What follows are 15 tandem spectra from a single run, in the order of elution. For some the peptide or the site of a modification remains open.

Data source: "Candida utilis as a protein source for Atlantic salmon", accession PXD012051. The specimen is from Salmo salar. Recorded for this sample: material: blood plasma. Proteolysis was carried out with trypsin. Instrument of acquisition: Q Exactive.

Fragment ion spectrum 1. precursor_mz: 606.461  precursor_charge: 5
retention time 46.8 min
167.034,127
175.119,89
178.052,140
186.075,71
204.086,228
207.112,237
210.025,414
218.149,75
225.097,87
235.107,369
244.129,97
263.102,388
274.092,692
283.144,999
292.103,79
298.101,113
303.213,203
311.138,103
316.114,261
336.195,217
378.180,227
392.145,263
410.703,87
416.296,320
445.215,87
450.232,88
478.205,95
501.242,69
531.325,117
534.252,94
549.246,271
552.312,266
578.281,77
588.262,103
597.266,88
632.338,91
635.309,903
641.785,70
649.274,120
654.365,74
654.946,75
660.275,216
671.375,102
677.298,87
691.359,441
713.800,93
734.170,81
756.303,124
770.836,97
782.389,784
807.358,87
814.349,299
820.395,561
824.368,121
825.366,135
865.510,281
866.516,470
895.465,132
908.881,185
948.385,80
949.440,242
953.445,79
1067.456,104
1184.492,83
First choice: FYTSHNGMQFSTSDKDN(deam)DKFQGNC(cam)AK (prob. 80%); alternatively another sequence or form (prob. 20%)
Peak identities: 218.149: y2+, 283.144: a2+, 311.138: b2+, 378.180: y3+, 534.252: y9++, 549.246: y5+, 649.274: y11++, 654.946: y17+++, 660.275: y6-NH3+, 677.298: y6+, 770.836: y13++, 814.349: y14++, 824.368: y7+

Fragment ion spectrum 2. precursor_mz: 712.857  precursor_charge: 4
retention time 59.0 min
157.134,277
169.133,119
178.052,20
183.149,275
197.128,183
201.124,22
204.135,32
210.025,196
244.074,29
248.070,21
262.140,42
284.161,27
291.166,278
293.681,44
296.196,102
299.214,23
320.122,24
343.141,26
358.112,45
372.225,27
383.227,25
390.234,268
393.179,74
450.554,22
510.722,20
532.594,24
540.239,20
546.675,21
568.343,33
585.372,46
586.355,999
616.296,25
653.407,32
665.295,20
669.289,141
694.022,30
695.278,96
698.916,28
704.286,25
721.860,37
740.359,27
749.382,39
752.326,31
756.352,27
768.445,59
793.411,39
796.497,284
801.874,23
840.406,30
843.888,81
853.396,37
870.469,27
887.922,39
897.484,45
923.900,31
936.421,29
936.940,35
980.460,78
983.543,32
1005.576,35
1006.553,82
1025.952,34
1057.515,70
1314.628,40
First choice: AILAQRDEC(cam)KEQC(cam)TVSC(cam)PIPVVSGK selected as M+3 (prob. 99%)
Modifications: carbamidomethylation on C9, carbamidomethylation on C13 and carbamidomethylation on C17 | Monoisotopic mass: 2844.3932 Da | Backbone bonds with an ion: 12 of 24 | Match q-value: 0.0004
Peak identities: 157.134: a2+, 169.133: int. PV-CO, 197.128: int. PV, 201.124: int. TV, 204.135: y2+, 248.070: int. SC(cam), 291.166: y3+, 293.681: y6++, 296.196: int. PVV, 372.225: y4-H2O+, 383.227: int. PVVS, 390.234: y4+, 568.343: y6-H2O+, 586.355: y6+, 653.407: b6+, 721.860: b12++, 768.445: b7+, 796.497: y8+, 801.874: b13++, 843.888: b14-NH3++, 897.484: b8+, 936.940: b16-NH3++, 1057.515: b9+, 1314.628: b11+

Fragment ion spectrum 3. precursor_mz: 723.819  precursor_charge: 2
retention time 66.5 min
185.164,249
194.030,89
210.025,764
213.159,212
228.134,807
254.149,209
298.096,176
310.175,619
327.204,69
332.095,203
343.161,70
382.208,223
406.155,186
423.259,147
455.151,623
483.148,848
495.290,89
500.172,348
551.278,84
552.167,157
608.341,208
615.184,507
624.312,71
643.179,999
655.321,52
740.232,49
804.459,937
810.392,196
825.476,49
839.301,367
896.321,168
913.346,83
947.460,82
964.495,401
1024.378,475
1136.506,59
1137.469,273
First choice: C(pyrocam)AMHC(cam)PVGQLYK (prob. 70%); alternatively another sequence or form (prob. 30%)
Peak identities: 254.149: int. PVG, 298.096: int. HC(cam), 310.175: y2+, 382.208: int. PVGQ, 423.259: y3+, 455.151: a4+, 483.148: b4+, 495.290: int. PVGQL, 500.172: int. AMHC(cam), 551.278: y9++, 608.341: y5+, 615.184: a5+, 643.179: b5+, 740.232: b6+, 804.459: y7+, 839.301: b7+, 896.321: b8+, 947.460: y8-NH3+, 964.495: y8+, 1024.378: b9+, 1137.469: b10+

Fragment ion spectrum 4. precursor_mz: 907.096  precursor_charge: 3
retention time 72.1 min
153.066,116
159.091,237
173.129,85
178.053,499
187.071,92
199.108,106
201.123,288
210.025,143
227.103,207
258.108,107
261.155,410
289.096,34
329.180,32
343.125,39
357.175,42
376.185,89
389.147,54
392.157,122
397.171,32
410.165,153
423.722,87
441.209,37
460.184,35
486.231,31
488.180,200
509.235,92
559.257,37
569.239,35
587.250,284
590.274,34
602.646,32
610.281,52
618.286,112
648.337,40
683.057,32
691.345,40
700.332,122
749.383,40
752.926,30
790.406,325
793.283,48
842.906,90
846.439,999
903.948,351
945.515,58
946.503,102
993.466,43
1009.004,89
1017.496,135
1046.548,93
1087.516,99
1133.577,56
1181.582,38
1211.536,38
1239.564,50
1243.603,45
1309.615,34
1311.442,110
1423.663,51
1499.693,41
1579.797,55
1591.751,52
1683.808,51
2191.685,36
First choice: no confident match

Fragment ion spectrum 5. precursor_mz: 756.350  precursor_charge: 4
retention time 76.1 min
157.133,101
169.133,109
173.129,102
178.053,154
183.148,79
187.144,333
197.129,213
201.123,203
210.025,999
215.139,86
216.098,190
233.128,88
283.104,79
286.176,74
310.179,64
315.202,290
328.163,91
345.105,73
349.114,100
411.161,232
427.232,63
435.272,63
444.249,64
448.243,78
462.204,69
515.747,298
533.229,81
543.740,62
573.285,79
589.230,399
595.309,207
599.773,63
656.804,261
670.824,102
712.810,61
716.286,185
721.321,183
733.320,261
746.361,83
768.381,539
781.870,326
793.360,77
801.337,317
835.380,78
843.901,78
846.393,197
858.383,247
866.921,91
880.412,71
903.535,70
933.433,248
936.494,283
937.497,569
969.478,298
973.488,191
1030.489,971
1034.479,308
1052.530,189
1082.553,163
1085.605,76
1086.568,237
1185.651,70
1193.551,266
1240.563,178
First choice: TNDKIHC(cam)TDINEC(cam)LLYPSIC(cam)EEPAK selected as M+2 (prob. 99%)
Modifications: carbamidomethylation on C7, carbamidomethylation on C13 and carbamidomethylation on C20 | Monoisotopic mass: 3019.3725 Da | Backbone bonds with an ion: 13 of 24 | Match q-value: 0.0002
Peak identities: 201.123: y2-NH3+, 216.098: b2+, 315.202: y3+, 444.249: y4+, 515.747: y9++, 573.285: y5+, 599.773: b10++, 656.804: b11++, 712.810: b12-NH3++, 716.286: y6-NH3+, 721.321: b12++, 733.320: y6+, 781.870: y13-NH3++, 801.337: b13++, 846.393: y7+, 933.433: y8+, 1030.489: y9+, 1193.551: y10+

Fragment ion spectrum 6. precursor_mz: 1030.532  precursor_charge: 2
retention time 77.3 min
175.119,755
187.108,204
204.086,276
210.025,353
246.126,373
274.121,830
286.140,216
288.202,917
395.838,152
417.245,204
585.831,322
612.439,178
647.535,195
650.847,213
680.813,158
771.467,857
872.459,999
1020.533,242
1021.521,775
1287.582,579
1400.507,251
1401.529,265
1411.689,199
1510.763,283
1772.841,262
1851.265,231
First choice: VSESQVEEQRDLLQELR selected as M+2 (prob. 90%)
Modifications: none | Monoisotopic mass: 2057.0389 Da | Backbone bonds with an ion: 6 of 16 | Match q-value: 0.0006
Peak identities: 175.119: y1+, 187.108: b2+, 288.202: y2+, 417.245: y3+, 585.831: y9++, 771.467: y6+, 1287.582: b11+

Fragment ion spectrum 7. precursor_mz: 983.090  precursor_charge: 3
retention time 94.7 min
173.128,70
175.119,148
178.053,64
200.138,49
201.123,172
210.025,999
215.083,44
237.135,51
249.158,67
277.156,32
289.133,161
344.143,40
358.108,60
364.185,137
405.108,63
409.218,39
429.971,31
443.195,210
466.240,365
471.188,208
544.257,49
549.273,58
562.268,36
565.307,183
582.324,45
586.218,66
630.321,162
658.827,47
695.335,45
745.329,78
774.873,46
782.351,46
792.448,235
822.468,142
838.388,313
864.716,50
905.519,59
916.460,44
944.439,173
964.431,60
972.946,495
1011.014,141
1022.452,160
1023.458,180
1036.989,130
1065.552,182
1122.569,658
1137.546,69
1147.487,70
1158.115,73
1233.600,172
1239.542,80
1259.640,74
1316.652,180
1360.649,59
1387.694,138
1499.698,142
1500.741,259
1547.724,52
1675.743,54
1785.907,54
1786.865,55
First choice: C(pyrocam)VDIDEC(cam)KGPDGAC(cam)AGHGC(cam)INLVGSFR (prob. 70%); alternatively another sequence or form (prob. 30%)
Peak identities: 175.119: y1+, 215.083: a2+, 289.133: int. C(cam)K, 344.143: int. DID, 358.108: b3+, 405.108: int. DEC(cam), 409.218: y3+, 443.195: a4+, 466.240: y4+, 471.188: b4+, 565.307: y5+, 586.218: b5+, 630.321: y11++, 658.827: y12++, 792.448: y7+, 838.388: y16++, 905.519: y8+, 944.439: y18++, 964.431: y19-NH3++, 972.946: y19++, 1036.989: y20++, 1065.552: y9+, 1122.569: y10+, 1259.640: y11+, 1316.652: y12+, 1387.694: y13+, 1547.724: y14+

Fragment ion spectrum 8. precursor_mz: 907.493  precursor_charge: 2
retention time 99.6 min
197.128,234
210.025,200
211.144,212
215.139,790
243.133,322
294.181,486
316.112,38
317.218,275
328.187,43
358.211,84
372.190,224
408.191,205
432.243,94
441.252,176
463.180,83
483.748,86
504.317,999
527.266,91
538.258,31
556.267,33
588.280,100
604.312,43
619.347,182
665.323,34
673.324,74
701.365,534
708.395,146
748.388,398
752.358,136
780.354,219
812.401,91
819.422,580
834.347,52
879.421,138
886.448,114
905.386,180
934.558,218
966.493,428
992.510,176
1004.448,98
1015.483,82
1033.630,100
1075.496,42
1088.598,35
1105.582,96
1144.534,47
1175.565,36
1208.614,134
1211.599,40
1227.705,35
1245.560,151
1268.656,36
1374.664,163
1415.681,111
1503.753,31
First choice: VDLEEGHVIIYIDGLK selected as M+1 (prob. 50%); alternatively VDLEEGHVIIYLDGLK selected as M+1 (prob. 50%)
The sequence fits with Ile and with Leu.
Peak identities (best match): 317.218: y3+, 328.187: b3+, 432.243: y4+, 708.395: y6+, 752.358: a7+, 780.354: b7+, 879.421: b8+, 934.558: y8+, 992.510: b9+, 1033.630: y9+, 1105.582: b10+, 1227.705: y11+, 1268.656: b11+

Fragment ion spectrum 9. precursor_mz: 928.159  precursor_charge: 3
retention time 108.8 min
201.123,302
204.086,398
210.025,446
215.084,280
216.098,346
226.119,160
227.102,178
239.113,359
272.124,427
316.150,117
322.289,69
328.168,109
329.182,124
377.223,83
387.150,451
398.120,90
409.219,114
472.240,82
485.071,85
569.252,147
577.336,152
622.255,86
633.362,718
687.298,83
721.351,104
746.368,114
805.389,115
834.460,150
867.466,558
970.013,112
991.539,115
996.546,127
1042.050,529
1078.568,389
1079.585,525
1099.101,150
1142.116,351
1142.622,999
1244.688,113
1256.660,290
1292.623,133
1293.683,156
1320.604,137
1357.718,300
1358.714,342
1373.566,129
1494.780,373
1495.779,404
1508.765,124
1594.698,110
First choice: N(deam)GVDLSIGSALFLHNTFKPHPEFLK (prob. 90%)
Modifications: deamidation on N1 | Monoisotopic mass: 2781.4490 Da | Backbone bonds with an ion: 9 of 24
Peak identities: 216.098: int. GSA, 272.124: b3+, 316.150: int. DLS, 329.182: int. IGSA, 387.150: b4+, 569.252: b6-H2O+, 633.362: y5+, 867.466: y7+, 1042.050: y18++, 1142.116: y20++, 1142.622: y9+, 1357.718: y11+, 1358.714: y11+ iso1, 1494.780: y12+, 1495.779: y12+ iso1

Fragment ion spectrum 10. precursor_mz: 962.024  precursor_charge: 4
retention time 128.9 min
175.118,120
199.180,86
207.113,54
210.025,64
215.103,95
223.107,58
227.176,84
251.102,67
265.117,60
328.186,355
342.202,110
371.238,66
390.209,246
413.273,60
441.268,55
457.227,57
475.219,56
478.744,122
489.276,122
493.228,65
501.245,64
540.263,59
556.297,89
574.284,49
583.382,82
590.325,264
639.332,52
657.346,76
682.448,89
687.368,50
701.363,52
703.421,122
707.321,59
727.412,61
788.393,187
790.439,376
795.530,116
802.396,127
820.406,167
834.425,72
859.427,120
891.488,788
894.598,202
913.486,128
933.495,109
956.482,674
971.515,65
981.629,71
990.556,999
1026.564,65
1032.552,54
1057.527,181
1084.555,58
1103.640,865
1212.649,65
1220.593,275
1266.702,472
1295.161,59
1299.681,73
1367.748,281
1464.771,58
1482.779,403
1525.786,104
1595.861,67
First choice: LLEKVVLVSFQSGYIFIQTDKTIYTPASTVYYR selected as M+2 (prob. 85%); alternatively another sequence or form (prob. 15%)
Modifications: none | Monoisotopic mass: 3842.0546 Da | Backbone bonds with an ion: 14 of 32 | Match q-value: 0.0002
Peak identities: 175.118: y1+, 199.180: a2+, 227.176: b2+, 478.744: y8++, 501.245: y3+, 583.382: b5+, 682.448: b6+, 701.363: y5+, 788.393: y6+, 795.530: b7+, 859.427: y7+, 894.598: b8+, 956.482: y8+, 981.629: b9+, 1057.527: y9+, 1220.593: y10+

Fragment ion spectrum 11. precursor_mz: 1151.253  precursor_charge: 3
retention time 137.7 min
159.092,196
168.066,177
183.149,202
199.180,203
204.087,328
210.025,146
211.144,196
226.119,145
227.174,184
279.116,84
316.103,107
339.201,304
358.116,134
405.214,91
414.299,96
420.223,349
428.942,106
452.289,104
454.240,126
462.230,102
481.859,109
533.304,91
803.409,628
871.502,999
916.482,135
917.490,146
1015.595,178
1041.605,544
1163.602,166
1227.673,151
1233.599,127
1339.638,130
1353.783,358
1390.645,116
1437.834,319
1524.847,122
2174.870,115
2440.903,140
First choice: ILVGSTDKFMASMGTNDSASPLWGLPLQLSWK selected as M+1 (prob. 85%); alternatively ILVGSTDKFMASMGTN(deam)DSASPLWGLPLQLSWK (prob. 5%)
The 1 Da shift has two readings: isotope or deamidation.
Modifications: none | Monoisotopic mass: 3449.7363 Da | Backbone bonds with an ion: 9 of 31 | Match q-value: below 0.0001
Peak identities (best match): 159.092: imm. W, 183.149: int. PL-CO, 199.180: a2+, 211.144: int. PL, 227.174: b2+, 279.116: int. FM, 339.201: int. PLQ, 420.223: y3+, 452.289: b5-H2O+, 454.240: int. PLWG, 533.304: y4+, 871.502: y7+, 1041.605: y9+, 1163.602: b11+, 1227.673: y10+, 1233.599: b12-NH3+, 1437.834: y12+, 1524.847: y13+

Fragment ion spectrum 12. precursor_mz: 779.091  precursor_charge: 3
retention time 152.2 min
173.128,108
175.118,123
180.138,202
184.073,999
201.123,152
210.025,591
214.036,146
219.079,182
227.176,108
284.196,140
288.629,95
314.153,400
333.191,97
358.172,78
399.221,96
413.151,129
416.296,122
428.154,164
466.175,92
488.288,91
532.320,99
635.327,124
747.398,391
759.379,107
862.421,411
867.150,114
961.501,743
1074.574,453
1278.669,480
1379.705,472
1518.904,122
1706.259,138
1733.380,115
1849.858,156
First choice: MSILDIGLLTGFIVDTDDLKR (prob. 90%)
Modifications: none | Monoisotopic mass: 2334.2505 Da | Backbone bonds with an ion: 9 of 20 | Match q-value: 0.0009
Peak identities: 173.128: int. SI-CO, 175.118: y1+, 201.123: int. SI, 219.079: b2+, 227.176: int. IL, 284.196: int. IGL, 314.153: b3-H2O+, 399.221: int. LDIG, 416.296: y3+, 747.398: y6+, 862.421: y7+, 961.501: y8+, 1074.574: y9+, 1278.669: y11+, 1379.705: y12+

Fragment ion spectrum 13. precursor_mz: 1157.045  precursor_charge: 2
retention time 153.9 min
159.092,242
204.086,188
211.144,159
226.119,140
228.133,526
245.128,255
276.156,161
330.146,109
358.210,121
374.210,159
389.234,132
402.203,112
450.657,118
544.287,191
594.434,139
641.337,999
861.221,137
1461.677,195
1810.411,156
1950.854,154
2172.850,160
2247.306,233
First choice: FPLYC(cam)LGFGMDVNFDFLEK selected as M+1 (prob. 90%)
Modifications: carbamidomethylation on C5 | Monoisotopic mass: 2311.0693 Da | Backbone bonds with an ion: 5 of 18 | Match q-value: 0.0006
Peak identities: 245.128: b2+, 276.156: y2+, 358.210: b3+, 389.234: y3+, 1461.677: y12+

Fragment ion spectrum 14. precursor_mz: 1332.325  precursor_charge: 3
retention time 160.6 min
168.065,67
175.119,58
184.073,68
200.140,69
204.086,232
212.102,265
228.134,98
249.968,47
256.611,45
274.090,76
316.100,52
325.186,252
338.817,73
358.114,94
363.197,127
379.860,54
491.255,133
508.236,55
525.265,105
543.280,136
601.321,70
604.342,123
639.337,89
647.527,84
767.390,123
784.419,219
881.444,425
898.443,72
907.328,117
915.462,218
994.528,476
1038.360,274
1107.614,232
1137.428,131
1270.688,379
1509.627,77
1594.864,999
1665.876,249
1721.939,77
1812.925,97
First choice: NLDSLLQMPYGC(cam)GEQNM(ox)VLFAPNIYILNYLQSTR selected as M+3 (prob. 80%); alternatively another sequence or form (prob. 20%)
Peak identities: 175.119: y1+, 200.140: a2+, 212.102: int. PN, 228.134: b2+, 325.186: int. PNI, 363.197: y3+, 491.255: y4+, 525.265: b5-H2O+, 543.280: b5+, 604.342: y5+, 639.337: b6-NH3+, 767.390: y6+, 784.419: b7+, 881.444: y7+, 898.443: b8-NH3+, 915.462: b8+, 994.528: y8+, 1107.614: y9+, 1270.688: y10+, 1594.864: y13+, 1665.876: y14+

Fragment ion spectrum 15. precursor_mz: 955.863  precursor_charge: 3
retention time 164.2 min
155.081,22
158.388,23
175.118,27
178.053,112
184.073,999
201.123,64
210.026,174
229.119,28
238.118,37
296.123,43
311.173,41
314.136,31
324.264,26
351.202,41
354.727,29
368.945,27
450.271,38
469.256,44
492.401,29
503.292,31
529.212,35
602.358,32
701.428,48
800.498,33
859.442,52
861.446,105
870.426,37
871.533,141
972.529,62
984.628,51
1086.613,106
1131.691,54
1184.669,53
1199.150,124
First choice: LGPTVFSADIQEAFQKFLAVVVSALGR selected as M+2 (prob. 65%); alternatively LGPTVFSADIQEAFQ(deam)KFLAVVVSALGR selected as M+1 (prob. 10%); alternatively LGPTVFSADIQ(deam)EAFQKFLAVVVSALGR selected as M+1 (prob. 10%)
The 1 Da shift has two readings: isotope or deamidation.
Peak identities (best match): 175.118: y1+, 351.202: b4-H2O+, 450.271: b5-H2O+, 503.292: y5+, 602.358: y6+, 701.428: y7+, 800.498: y8+, 870.426: b9-H2O+, 871.533: y9+, 984.628: y10+, 1131.691: y11+